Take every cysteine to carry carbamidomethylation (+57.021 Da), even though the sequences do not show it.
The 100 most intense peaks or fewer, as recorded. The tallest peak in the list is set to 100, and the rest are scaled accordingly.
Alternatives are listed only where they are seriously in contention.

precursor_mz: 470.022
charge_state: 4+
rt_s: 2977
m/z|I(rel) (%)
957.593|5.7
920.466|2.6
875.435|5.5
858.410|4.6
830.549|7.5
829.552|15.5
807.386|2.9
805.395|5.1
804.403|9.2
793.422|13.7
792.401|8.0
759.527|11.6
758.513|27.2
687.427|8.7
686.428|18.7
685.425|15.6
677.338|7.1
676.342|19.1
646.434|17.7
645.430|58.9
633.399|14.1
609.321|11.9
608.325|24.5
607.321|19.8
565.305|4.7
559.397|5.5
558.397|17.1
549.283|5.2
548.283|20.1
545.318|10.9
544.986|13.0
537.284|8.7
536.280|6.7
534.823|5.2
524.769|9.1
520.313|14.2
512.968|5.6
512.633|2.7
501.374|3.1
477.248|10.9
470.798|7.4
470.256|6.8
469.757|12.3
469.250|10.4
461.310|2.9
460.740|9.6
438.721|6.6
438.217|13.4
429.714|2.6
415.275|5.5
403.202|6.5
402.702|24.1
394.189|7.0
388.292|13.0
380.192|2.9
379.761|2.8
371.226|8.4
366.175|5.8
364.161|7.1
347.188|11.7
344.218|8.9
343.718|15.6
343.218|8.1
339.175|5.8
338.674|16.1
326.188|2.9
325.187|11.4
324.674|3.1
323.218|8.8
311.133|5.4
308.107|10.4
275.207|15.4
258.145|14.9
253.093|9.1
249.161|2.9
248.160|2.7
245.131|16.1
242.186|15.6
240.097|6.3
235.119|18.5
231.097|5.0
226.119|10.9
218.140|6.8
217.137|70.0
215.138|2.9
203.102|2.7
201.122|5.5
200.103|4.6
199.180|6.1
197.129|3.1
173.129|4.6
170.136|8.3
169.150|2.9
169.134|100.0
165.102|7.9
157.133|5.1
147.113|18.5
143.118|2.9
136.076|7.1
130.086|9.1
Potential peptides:
1. LMPHELAQQALSGILKK | 99%
PTMs: none
Formula: C84H145N23O23S
Cleavages seen: 12 of 16
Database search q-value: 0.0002
Source protein: acetyl-CoA C-acyltransferase (PSYICH_LOCUS14316, A0A9P0DD85)
Location: 69-85
Neutral mass: 1876.059 Da
Ions assigned: a2 at 217.137; y6 at 645.430; y7 at 758.513; internal-PHELA at 548.283; internal-PHELAQ at 676.342; y1 at 147.113; y6 13C at 646.434; y5 at 558.397; b2 at 245.131; y8 at 829.552; y2 at 275.207; internal-LSG at 258.145; b15-17^2 at 793.422; y15^3 at 544.986; y3 at 388.292; internal-PHEL at 477.248; y15^3 13C at 545.318; b8^2 at 460.740; y1-17 at 130.086; b9^2 at 524.769; y6^2 at 323.218; internal-LSGI at 371.226; b7 at 792.401; y8 13C at 830.549; internal-PHE at 364.161; a2 13C at 218.140; y5 13C at 559.397; y8^2 at 415.275; y10-17^2 at 534.823; internal-PHELA 13C at 549.283; y4 at 501.374; internal-HEL at 380.192; y7^2 at 379.761; y14^3 at 512.633; b8 at 920.466
Probable co-eluting peptide: DHIGLAIPQVITK, 3+, precursor 468.95. Ions: y2 at 248.160; b2 at 253.093; b3 at 366.175; b5 at 536.280; b6 at 607.321; y6 at 685.425

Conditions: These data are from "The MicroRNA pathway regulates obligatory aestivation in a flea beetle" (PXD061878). Sample source (organism): Psylliodes chrysocephalus. Experimental condition: material: whole body, adult females (pool of 4). The enzyme used for digestion was trypsin. Instrument = Q Exactive; fragmentation = HCD.